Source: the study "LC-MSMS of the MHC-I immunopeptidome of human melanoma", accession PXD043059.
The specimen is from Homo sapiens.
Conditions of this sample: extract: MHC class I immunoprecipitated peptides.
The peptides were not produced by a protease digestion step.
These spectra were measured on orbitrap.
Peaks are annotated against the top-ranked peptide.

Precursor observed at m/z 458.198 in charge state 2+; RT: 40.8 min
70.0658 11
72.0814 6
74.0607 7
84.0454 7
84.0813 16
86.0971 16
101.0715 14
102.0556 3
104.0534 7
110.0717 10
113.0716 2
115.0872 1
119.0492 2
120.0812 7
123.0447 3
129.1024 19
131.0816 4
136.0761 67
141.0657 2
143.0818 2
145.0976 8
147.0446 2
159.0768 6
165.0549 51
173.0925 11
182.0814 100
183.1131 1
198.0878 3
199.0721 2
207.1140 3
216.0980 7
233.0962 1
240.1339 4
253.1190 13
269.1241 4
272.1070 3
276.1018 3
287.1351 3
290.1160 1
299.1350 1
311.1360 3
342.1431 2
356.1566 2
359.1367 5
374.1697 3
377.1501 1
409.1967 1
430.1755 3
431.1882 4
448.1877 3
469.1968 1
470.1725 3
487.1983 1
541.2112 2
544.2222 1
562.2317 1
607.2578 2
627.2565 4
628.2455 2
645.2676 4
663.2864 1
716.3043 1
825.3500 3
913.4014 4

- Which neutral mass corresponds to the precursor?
  By the relation M = (m/z − 1.00728) × 2, M is 914.381 Da.

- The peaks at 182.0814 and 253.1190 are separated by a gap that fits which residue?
  The distance between the peaks is 71.0376, which fits the residue mass of alanine (A), 71.0371.

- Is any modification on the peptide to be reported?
  The answer is no.

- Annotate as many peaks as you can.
  182.0814 is y1, 253.1190 is y2, 159.0768 is b2, 287.1351 is b3, 374.1697 is b4, 431.1882 is b5, 562.2317 is b6, 663.2864 is b7, 141.0657 is b2-H2O, 269.1241 is b3-H2O, 356.1566 is b4-H2O, 544.2222 is b6-H2O, 645.2676 is b7-H2O, 716.3043 is b8-H2O, 131.0816 is a2, 145.0976 is internal TA-CO, 173.0925 is internal TA, 198.0878 is internal SQ-H2O, 216.0980 is internal SQ, 233.0962 is internal MT, 272.1070 is internal GMT-H2O, 276.1018 is internal SGM, 290.1160 is internal GMT, 377.1501 is internal SGMT, 74.0607 is immonium T, 84.0454 is immonium Q-NH3, 101.0715 is immonium Q, 104.0534 is immonium M, 136.0761 is immonium Y

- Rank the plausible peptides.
  ASQSGMTAY (very strong)